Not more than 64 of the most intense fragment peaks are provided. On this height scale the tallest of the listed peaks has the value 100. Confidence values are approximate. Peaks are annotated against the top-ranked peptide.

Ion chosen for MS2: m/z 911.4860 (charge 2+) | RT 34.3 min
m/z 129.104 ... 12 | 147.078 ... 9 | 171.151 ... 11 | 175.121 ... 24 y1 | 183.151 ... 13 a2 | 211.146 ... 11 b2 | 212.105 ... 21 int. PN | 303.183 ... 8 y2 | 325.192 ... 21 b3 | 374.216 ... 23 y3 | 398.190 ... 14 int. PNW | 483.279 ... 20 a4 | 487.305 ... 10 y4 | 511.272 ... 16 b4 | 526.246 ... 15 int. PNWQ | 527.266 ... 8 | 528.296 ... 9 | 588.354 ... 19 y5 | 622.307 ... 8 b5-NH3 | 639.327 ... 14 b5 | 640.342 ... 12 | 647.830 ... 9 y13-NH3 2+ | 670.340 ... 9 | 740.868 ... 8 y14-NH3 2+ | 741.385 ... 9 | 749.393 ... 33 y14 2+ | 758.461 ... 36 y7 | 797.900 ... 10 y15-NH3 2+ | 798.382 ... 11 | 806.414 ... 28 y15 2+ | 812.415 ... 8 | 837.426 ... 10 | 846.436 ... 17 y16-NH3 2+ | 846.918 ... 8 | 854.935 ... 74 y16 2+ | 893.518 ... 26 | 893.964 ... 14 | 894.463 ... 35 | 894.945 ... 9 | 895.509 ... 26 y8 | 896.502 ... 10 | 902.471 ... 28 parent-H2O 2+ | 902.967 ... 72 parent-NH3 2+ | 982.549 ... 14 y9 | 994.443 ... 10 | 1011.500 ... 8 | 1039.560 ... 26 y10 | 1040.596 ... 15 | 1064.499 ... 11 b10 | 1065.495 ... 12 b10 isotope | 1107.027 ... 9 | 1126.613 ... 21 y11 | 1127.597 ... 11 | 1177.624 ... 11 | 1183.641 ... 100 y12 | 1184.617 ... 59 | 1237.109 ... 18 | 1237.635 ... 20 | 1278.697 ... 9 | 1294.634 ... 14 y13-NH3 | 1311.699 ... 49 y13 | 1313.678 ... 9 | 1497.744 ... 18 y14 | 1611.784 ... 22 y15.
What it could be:
1. LPNWQGSGSHGLTIAQR: 0.99
Modifications: none; Monoisotopic mass: 1820.9282 Da; Precursor mass error: +16.1 ppm; Matched intensity: 69%; Bond coverage: 15 of 16; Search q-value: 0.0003; From protein: Neuroblast differentiation-associated protein AHNAK (AHNAK, Q09666); Location: 12-28; Termini: one end was not made by the enzyme; Stretches of unproven order: G11-L12

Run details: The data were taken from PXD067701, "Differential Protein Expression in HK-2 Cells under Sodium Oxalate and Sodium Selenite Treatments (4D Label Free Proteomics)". Taxon: Homo sapiens. Recorded for this sample: strain: HK-2; material: cells; treatment: sodium oxalate. The protein sample was treated with trypsin for digestion. Acquisition details: instrument Q Exactive, fragmentation HCD.